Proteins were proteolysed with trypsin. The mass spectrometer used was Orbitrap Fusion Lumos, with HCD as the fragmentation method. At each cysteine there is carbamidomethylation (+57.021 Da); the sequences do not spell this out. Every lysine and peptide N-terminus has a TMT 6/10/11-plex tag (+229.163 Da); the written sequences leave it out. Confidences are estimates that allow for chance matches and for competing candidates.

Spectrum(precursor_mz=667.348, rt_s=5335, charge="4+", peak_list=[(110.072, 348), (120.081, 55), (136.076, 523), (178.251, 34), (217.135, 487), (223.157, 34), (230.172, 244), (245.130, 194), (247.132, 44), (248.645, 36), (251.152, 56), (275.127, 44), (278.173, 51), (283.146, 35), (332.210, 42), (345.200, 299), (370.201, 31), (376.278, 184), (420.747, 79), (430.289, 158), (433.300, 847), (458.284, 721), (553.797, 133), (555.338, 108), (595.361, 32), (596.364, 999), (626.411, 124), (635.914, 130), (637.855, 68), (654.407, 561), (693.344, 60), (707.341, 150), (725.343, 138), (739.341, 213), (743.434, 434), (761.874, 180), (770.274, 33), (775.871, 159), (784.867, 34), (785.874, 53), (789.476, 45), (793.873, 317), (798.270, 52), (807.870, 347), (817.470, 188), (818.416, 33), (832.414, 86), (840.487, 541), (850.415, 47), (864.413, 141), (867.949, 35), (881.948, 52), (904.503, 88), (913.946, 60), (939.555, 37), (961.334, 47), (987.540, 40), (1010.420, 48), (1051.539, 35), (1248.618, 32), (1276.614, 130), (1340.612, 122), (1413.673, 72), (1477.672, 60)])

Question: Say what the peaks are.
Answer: 376.28 (y1 +K), 433.30 (y2 +G), 596.36 (y3 +Y), 743.43 (y4 +F), 840.49 (y5 +P), 420.75 (y5 2+), 939.56 (y6 +V), 881.95 (y12 2+), 345.20 (b1 +D), 458.28 (b2 +I), 555.34 (b3 +P), 654.41 (b4 +V), 817.47 (b5 +Y), 904.50 (b6 +S), 1051.54 (b7 +M[+15.9949]), 1340.61 (b9 +CE), 1477.67 (b10 +H), 739.34 (b10 2+), 807.87 (b11 2+ +H), 864.41 (b12 2+ +L), 913.95 (b13 2+ +V), 987.54 (b7-CH4SO), 1276.61 (b9-CH4SO), 1413.67 (b10-CH4SO), 430.29 (a2), 626.41 (a4), 789.48 (a5), 217.14 (PF-CO internal), 223.16 (HL-CO internal), 245.13 (PF internal), 247.13 (HH-CO internal), 251.15 (HL internal), 275.13 (HH internal), 110.07 (imm H), 120.08 (imm F), 136.08 (imm Y), 230.17 (tag ion)

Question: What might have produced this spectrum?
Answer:
  DIPVYSM[+15.9949]CEHHLVPFYGK	firm, 99%

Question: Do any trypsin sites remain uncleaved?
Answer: No missed sites.

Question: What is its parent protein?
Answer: GTP cyclohydrolase 1 (folE, B8FYT0), residues 68 to 85.

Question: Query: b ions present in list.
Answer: b1, b2, b3, b4, b5, b6, b7, b9, b10, b11, b12 and b13.